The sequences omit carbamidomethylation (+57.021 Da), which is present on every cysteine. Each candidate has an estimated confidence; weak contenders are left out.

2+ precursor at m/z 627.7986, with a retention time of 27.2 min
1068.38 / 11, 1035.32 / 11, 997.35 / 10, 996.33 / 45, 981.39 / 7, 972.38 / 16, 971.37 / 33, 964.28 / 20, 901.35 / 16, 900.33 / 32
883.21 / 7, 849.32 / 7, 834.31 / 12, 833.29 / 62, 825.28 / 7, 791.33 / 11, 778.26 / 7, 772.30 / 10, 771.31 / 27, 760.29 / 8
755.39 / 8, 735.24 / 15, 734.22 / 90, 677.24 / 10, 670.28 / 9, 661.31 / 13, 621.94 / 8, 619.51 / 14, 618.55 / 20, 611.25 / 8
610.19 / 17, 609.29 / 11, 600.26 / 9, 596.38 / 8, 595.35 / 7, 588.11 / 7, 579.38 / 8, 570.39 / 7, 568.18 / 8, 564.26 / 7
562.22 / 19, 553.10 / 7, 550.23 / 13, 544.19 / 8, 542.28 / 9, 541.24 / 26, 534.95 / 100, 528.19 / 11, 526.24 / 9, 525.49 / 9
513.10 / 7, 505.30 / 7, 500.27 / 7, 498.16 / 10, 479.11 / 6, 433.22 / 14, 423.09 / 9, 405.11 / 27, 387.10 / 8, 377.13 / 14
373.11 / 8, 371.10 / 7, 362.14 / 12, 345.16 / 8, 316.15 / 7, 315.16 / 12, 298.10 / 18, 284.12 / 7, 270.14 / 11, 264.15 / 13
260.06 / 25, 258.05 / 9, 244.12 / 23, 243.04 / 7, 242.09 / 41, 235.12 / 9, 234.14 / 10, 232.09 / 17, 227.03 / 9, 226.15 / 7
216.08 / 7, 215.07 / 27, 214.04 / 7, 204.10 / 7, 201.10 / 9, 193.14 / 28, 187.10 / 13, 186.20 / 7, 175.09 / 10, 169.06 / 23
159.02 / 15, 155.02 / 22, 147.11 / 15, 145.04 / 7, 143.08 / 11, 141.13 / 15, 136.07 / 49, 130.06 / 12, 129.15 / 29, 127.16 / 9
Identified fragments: 534.95 [y10++]; 971.37 [y9]; 900.33 [y8]; 771.31 [y7]; 541.24 [y5]; 244.12 [y2]; 169.06 [b2-H2O]; 298.10 [y3-NH3]; 901.35 [y8 iso1]; 972.38 [y9 iso1]; 159.02 [a2]; 147.11 [y1]; 187.10 [b2]; 315.16 [y3]; 1068.38 [y10]; 772.30 [y7 iso1]; 542.28 [y5 iso1]; 670.28 [y6]; 227.03 [y2-NH3]; 568.18 [b6-NH3]; 226.15 [y2-H2O]; 284.12 [b3]; 570.39 [y11++]
Top hit: DAPAETEPEAPK (confident)
Modifications: none
Elemental formula: C53H83N13O22
Bonds covered: 10 of 11
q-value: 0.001
From protein: Enoyl reductase (ER) domain-containing protein (A0A913XHW3)
Location: 10-21
Species: Exaiptasia diaphana
Order taken from the database: P8-E9

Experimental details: In terms of species, the sample is from Exaiptasia diaphana. Sample details: material: host tissue fraction (symbionts removed). The digestion used trypsin. The instrument in this experiment was Orbitrap Fusion Lumos; ions were fragmented by HCD. Low-resolution MS/MS; allow 0.5 m/z on fragment masses.